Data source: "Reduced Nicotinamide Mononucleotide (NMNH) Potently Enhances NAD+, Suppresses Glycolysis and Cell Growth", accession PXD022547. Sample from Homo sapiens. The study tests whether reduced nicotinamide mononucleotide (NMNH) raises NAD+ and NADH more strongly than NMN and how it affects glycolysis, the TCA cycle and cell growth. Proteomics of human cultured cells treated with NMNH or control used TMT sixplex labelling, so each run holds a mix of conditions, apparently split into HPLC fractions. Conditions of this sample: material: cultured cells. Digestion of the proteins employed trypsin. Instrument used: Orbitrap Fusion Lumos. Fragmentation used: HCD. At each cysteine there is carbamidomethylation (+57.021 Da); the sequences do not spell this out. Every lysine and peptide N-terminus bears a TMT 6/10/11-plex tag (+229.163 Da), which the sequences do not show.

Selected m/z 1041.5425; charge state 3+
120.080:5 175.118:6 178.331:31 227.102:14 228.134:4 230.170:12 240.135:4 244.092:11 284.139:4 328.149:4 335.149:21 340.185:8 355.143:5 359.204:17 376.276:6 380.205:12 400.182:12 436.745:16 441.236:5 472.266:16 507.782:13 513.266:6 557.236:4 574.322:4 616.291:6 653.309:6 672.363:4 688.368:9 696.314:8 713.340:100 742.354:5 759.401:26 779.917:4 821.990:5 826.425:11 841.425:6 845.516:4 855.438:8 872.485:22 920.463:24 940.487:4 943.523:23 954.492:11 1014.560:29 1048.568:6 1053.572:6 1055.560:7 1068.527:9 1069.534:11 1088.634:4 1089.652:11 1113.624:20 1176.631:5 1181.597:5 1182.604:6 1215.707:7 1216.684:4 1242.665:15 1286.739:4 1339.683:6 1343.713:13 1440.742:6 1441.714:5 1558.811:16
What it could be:
1. AICNALAAVETPEITSALNQLPPCPSR (99%)
Modified residues: only the fixed ones; Precursor error: -1.5 ppm; Share of listed intensity explained: 58%; Backbone bonds with an ion: 19 of 26; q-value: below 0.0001; Protein match: Phosphatidylinositol 4-phosphate 3-kinase C2 domain-containing subunit beta (PIK3C2B, O00750); Position in protein: 538-564; Organism: Homo sapiens
Marked peaks:
175.118  y1
227.102  PE internal
228.134  LN internal
230.170  cleaved tag
328.149  ETP internal
340.185  PEI internal
355.143  PPC internal
359.204  y3
441.236  TPEI internal
574.322  b3
616.291  y5
688.368  b4
696.314  y6-NH3
713.340  y6
759.401  b5
826.425  y7
872.485  b6
943.523  b7
954.492  y8
1014.560  b8
1068.527  y9
1069.534  y9 13C
1113.624  b9
1181.597  y10
1182.604  y22++
1242.665  b10
1339.683  y12
1343.713  b11
1440.742  y13